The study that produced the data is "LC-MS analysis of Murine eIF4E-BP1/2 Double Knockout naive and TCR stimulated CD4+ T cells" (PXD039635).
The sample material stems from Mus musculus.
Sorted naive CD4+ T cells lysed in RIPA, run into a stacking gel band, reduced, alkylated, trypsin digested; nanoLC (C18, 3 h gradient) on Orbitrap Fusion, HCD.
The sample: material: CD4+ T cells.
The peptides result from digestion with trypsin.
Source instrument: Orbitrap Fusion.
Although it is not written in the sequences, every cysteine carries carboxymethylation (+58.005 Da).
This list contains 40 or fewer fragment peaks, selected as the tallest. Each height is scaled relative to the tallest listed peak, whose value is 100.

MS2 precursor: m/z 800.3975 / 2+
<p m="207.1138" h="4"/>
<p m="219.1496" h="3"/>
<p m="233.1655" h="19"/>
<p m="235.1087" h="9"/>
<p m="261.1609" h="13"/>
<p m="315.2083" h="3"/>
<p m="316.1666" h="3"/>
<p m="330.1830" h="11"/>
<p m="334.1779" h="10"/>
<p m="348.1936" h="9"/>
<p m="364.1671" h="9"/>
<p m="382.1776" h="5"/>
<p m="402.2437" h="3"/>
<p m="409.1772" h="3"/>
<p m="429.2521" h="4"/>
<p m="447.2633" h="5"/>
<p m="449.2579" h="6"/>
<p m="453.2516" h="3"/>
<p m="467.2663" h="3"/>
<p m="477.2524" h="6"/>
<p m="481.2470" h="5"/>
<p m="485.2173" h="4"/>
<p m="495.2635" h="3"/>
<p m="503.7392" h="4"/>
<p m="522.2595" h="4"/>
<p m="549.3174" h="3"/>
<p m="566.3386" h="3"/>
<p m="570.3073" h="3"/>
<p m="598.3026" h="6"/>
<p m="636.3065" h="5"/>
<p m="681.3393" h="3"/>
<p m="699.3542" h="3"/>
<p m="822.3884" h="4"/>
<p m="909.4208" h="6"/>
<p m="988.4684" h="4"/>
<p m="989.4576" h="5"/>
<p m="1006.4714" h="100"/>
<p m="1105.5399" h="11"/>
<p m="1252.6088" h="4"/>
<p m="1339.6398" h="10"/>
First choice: LFSFVPSWNLTCK, 0.99
Mods: only the fixed ones | Formula: C76H110N16O20S | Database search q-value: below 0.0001 | Taxon: Mus musculus | Measured neutral mass: 1598.780 Da
Fragment assignments: {"409.1772": "y3", "522.2595": "y4", "636.3065": "y5", "822.3884": "y6", "909.4208": "y7", "1006.4714": "y8", "503.7392": "y8^2", "1105.5399": "y9", "1252.6088": "y10", "1339.6398": "y11", "261.1609": "b2", "348.1936": "b3", "495.2635": "b4", "988.4684": "y8-H2O", "330.1830": "b3-H2O", "477.2524": "b4-H2O", "233.1655": "a2", "467.2663": "a4", "207.1138": "int FS-CO", "235.1087": "int FS", "316.1666": "int SFV-H2O", "334.1779": "int SFV", "364.1671": "int FSF-H2O", "382.1776": "int FSF", "481.2470": "int FSFV", "485.2173": "int PSWN", "598.3026": "int PSWNL", "699.3542": "int PSWNLT"}